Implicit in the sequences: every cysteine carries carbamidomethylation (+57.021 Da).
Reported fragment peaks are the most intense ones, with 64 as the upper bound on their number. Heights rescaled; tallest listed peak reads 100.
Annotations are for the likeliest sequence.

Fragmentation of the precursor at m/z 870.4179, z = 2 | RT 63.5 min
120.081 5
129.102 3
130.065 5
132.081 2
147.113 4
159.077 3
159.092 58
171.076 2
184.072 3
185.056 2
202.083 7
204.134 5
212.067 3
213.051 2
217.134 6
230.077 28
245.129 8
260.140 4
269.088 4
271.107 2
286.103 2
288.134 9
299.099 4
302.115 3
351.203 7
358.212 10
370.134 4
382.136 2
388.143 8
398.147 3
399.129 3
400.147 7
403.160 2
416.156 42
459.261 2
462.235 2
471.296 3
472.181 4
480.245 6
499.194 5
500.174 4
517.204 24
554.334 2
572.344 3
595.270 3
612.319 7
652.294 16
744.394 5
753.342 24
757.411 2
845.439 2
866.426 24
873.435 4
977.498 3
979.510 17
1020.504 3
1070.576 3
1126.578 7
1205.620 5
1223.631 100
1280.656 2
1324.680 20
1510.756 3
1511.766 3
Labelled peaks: y1 (147.113) | y2 (204.134) | y3 (351.203) | y4 (480.245) | y5 (595.270) | y6 (652.294) | y7 (753.342) | y8 (866.426) | y9 (979.510) | y10 (1126.578) | y11 (1223.631) | y11^2 (612.319) | y12 (1324.680) | y13 (1510.756) | b2 (230.077) | b3 (416.156) | b4 (517.204) | y1-H2O (129.102) | y4-H2O (462.235) | y11-H2O (1205.620) | b2-H2O (212.067) | b2-NH3 (213.051) | b3-H2O (398.147) | b3-NH3 (399.129) | b4-H2O (499.194) | b4-NH3 (500.174) | a2 (202.083) | internal TG (159.077) | internal PF-CO (217.134) | internal PF (245.129) | internal WT-CO (260.140) | internal WT (288.134) | internal DW (302.115) | internal PFL (358.212) | internal DWT (403.160) | internal TPFL (459.261) | internal PFLL (471.296) | internal PFLLT (572.344) | imm F (120.081) | imm W (159.092) | y13 13C (1511.766)
Proposed peptide: NDWTPFLLTGDEFGK
Confidence in the match: 99%
Modified residues: none | Monoisotopic mass: 1738.8203 Da | Backbone bonds with an ion: 13 of 14 | Species: Cupriavidus necator | Neutral mass: 1738.821 Da | Order taken from the database: N1-D2

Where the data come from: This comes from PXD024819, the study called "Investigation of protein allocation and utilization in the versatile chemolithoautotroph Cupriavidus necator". The sample was taken from Cupriavidus necator H16. Conditions of this sample: strain: H16 (DSM 428); genome: GCA_000009285.2; material: whole cells; setting: chemostat steady state; medium: minimal medium, ammonium limitation (fructose carbon source); dilution rate: 0.25 per hour. Proteolysis was carried out with trypsin. Acquired on Q Exactive HF with HCD.